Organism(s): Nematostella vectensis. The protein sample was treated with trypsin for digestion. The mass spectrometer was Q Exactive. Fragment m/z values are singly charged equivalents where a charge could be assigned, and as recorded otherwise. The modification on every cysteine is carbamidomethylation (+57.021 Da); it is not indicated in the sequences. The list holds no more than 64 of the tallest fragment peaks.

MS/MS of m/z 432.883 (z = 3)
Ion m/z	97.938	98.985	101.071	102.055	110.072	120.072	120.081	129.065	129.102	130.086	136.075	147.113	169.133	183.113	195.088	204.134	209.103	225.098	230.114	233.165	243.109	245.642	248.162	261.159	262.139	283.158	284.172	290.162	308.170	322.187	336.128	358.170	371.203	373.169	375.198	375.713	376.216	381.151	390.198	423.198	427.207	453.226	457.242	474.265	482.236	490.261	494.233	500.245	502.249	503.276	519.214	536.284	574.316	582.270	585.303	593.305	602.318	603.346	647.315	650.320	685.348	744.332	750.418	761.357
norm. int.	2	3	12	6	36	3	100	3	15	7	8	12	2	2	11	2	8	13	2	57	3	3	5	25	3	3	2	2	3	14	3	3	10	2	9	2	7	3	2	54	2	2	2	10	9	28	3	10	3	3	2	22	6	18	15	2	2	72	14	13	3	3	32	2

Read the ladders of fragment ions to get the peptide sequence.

The precursor ion (m/z 432.883, charge 3+) has a neutral mass of 1295.627 Da.

y-ion series, C-terminus onward, starting at 19.018 (water plus a proton):
y1 147.113: +128.095 = K
y2 284.172: +137.059 = H
y3 371.203: +87.031 = S
y4 500.245: +129.042 = E
y5 647.315: +147.070 = F
y6 761.357: +114.042 = N
Delta (MH+ - last y): 535.28 = residues not identified by this step

b series | from N-terminus | start H+ (1.007):
b2 195.088: +194.081 = a gap consistent with G + H
b3 308.170: +113.082 = L/I
b4 423.198: +115.028 = D
b5 536.284: +113.086 = L/I
b6 650.320: +114.036 = N

Partial sequence: {194.081}LDLNFESHK. L is written for L/I.

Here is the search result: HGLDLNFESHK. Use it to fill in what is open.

194.081 Da is HG, whose residues add up to 194.080.
Whole peptide: calculated 1295.626 Da, measured 1295.627.

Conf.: very strong
Fragment matches:
imm F: 120.081
b4: 423.198
imm H: 110.072
b5: 536.284
y1-H2O: 129.102
y5: 647.315
b6: 650.320
int(SH): 225.098
y1: 147.113
b2: 195.088
y4: 500.245
y3: 371.203
y4-H2O: 482.236
y1-NH3: 130.086
imm E: 102.055
b3: 308.170
y6-NH3: 744.332
prec-NH3³⁺: 427.207
y2: 284.172
y6: 761.357
b7-H2O²⁺: 390.198
b3-H2O: 290.162